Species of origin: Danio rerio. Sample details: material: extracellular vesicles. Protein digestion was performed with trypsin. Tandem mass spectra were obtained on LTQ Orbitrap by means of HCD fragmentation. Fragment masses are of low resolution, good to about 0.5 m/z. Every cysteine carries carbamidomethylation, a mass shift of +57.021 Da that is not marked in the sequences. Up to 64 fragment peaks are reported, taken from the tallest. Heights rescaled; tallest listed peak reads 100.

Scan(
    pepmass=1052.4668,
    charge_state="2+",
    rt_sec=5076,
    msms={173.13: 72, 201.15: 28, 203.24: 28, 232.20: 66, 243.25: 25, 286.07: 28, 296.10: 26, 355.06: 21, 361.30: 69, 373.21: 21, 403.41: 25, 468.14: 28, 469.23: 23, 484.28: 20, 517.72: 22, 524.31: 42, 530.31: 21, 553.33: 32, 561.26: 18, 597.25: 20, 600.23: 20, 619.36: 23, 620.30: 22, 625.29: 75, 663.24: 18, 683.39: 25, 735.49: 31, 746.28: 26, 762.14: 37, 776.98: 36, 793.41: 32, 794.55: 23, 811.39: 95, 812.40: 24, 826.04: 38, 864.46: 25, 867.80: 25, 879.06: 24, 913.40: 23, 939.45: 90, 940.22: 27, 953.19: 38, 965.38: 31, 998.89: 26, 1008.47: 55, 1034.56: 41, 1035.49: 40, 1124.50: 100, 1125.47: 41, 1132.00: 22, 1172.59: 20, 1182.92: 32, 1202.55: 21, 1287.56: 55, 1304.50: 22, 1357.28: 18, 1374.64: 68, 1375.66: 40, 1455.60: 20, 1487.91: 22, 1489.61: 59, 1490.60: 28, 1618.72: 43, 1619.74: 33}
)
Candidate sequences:
* SIGDLEDSYGQQWTYEGR (confident, 99%)
Modifications: none | Calculated monoisotopic mass: 2102.9181 Da | Intensity explained: 51% | Bonds covered: 13 of 17 | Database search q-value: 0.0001 | From protein: Sodium/potassium-transporting ATPase subunit alpha (atp1a1a.2, Q9DGL4) | Measured neutral mass: 2102.919 Da | Order not shown by the fragments: S1-I2, G3-D4, G10-Q11, G17-R18
Peak labels:
232.20 y2
361.30 y3
524.31 y4
625.29 y5
811.39 y6
939.45 y7
1124.50 y9
1287.56 y10
1374.64 y11
1489.61 y12
1618.72 y13
201.15 b2
373.21 b4
793.41 y6-H2O
355.06 b4-H2O
468.14 b5-H2O
597.25 b6-H2O
173.13 a2
812.40 y6 iso1
1125.47 y9 iso1
1375.66 y11 iso1
1490.60 y12 iso1
1619.74 y13 iso1